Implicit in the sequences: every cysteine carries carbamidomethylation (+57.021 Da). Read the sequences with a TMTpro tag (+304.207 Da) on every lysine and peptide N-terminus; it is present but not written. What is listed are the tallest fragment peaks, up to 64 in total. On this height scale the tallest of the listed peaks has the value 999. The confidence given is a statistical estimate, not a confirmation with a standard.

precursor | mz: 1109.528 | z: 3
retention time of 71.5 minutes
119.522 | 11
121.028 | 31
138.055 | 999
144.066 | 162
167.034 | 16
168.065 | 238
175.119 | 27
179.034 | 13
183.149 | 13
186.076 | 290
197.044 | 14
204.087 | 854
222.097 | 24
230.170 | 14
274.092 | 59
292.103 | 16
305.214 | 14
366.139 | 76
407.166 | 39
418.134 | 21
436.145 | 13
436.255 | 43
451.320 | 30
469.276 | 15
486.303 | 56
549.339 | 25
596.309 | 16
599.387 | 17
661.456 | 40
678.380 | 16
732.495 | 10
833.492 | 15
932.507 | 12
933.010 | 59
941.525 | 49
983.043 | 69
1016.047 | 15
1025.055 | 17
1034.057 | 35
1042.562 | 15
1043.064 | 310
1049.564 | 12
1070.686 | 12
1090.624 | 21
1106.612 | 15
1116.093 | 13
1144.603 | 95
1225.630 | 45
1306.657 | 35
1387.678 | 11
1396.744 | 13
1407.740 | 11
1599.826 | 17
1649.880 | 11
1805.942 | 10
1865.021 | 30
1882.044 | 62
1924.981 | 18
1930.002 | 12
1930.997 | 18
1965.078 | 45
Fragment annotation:
mz,ion
138.055,ox HexNAc fragment
144.066,ox HexNAc fragment
168.065,ox HexNAc-2H2O
175.119,y1
186.076,ox HexNAc-H2O
204.087,ox HexNAc
305.214,whole tag
366.139,ox HexHexNAc
436.255,b1
469.276,y4-NH3
486.303,y4
549.339,b2
599.387,y5
678.380,b3
833.492,y7
941.525,Y0++
1043.064,Y1++
1049.564,b7
1090.624,y10
1116.093,Y1+Fuc++
1144.603,Y2++
1225.630,Y3++
1306.657,Y4++
1387.678,Y5++
1396.744,b10
1882.044,Y0
Top candidate: MIENGSLSFLPTLR with an N-glycan of about 1445 Da, composition not settled [highly likely, 90%]

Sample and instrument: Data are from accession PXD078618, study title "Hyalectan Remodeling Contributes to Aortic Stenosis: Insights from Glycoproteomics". The sample originates from Homo sapiens. Guanidine HCl extracts of valve leaflets; reduction, alkylation, trypsin/LysC digestion, C18 cleanup, TMTpro 16plex labelling, HILIC-Z glycopeptide enrichment into 16 fractions; nanoLC C18 on Orbitrap Ascend with HCD-alt-EThcD. Sample conditions: material: aortic valve leaflet; extract: guanidine HCl extract, glycopeptide enriched (HILIC-Z); multiplexed groups: control valve, noncalcified and calcified regions of diseased valve, pooled reference. The proteins underwent trypsin digestion. Peptides were fragmented with HCD and the spectra were recorded on Orbitrap Ascend.